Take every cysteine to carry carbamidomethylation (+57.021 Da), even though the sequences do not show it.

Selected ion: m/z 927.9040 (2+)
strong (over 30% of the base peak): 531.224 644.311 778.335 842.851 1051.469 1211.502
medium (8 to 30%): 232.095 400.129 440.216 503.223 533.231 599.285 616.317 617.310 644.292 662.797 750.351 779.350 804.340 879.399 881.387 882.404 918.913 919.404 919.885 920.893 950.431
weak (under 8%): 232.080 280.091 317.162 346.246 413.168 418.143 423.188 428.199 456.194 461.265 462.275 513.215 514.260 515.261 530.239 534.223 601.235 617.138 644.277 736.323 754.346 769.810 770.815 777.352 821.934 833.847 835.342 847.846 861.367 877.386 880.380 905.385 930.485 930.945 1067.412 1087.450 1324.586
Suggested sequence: GLECAICTAECEDAKK
Chance of being right: 99%
Alternatives: none
Cleavages seen: 10 of 15 | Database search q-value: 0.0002 | Neutral mass: 1853.793 Da
Identified fragments: b5 at 531.224, y10 at 1211.502, b6 at 644.311, y9 at 1051.469, y14^2 at 842.851, y13^2 at 778.335, parent-NH3^2 at 919.404, a6 at 616.317, y8 at 950.431, b7 at 804.340, y7 at 879.399, y11^2 at 662.797, y6 at 750.351, parent-H2O^2 at 918.913, y14-H2O^2 at 833.847, y13-NH3^2 at 769.810, y3 at 346.246, b5-H2O at 513.215, b10-H2O at 1087.450, y4 at 461.265, y7-H2O at 861.367, y11 at 1324.586, b8 at 905.385

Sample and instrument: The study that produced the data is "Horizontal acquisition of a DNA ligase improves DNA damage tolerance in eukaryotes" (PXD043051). Source species: Adineta vaga. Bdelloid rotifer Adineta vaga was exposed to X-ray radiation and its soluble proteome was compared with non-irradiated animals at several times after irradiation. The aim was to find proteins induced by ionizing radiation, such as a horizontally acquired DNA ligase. Conditions of this sample: material: whole animal soluble protein extract. Peptides were generated by digestion with trypsin. Data were collected on timsTOF Pro.